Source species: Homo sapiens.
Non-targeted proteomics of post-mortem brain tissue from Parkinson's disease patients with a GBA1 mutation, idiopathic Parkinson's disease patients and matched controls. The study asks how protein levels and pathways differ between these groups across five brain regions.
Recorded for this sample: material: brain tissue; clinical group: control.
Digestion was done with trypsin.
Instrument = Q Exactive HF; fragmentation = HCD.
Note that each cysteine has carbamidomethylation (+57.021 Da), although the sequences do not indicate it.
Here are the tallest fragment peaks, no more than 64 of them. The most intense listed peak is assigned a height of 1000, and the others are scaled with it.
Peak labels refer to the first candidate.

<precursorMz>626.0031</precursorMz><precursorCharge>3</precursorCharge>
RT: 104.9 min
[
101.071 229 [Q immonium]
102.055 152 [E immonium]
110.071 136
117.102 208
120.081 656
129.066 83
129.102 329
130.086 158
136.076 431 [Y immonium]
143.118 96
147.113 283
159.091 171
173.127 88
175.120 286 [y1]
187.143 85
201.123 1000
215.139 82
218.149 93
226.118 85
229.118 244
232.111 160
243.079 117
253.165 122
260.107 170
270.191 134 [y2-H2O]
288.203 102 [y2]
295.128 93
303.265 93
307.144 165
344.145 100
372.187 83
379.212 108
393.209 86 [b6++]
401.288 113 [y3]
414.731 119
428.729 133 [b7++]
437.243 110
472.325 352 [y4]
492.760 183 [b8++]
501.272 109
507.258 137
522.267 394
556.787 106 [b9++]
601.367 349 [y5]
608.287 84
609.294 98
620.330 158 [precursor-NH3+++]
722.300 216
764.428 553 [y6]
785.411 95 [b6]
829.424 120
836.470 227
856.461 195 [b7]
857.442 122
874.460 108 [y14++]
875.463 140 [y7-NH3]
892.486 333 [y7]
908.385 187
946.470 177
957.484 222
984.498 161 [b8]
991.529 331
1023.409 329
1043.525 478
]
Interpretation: KEREELAQQYEAILR
Match confidence: 99%
Theoretical neutral mass: 1874.9850 Da; Mass error: +1.3 ppm; Explained intensity: 34%; Backbone bonds with an ion: 10 of 14; Protein: Synaptic vesicle glycoprotein 2A (SV2A, Q7L0J3); Taxon: Homo sapiens
Probable co-eluting peptide: DLDWDEEMAK, 2+, precursor 626.26. Ions: y1 at 147.113, y2 at 218.149, b2 at 229.118, b3 at 344.145, y6 at 722.300, y7 at 908.385, y8 at 1023.409